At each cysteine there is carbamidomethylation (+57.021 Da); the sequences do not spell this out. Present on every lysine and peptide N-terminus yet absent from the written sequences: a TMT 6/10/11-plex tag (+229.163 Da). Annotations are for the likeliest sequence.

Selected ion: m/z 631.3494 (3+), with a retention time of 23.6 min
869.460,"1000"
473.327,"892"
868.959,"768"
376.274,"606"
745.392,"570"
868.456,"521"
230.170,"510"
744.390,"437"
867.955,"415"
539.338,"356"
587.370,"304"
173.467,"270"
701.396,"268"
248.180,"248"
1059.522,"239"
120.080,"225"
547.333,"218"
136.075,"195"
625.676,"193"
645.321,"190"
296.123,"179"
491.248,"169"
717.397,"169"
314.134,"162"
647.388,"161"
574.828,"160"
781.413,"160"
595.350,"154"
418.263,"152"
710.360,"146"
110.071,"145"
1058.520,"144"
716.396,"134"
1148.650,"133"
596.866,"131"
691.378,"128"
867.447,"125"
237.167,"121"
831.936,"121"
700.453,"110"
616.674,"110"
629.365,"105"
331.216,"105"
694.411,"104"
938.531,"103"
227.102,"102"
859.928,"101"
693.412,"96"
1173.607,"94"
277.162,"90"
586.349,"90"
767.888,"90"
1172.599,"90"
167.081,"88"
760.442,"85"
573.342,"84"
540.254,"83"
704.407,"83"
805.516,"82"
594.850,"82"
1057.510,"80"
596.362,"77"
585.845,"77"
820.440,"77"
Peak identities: -
Candidate: unidentified
Neutral mass: 1891.026 Da

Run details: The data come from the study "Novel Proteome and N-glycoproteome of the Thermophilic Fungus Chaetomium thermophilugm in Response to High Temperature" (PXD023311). The biological material was derived from Thermochaetoides thermophila. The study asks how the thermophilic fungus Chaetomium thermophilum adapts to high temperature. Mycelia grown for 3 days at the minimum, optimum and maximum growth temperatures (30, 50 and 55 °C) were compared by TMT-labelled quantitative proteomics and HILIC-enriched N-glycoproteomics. Conditions of this sample: strain: CGMCC 3.17990; material: mycelium; medium: CCM medium; time: 3 days growth; temperature: 30, 50 and 55 °C mixed in one TMT set; fraction: 10. Proteins were subjected to digestion with trypsin. The instrument in this experiment was Q Exactive Plus; ions were fragmented by HCD.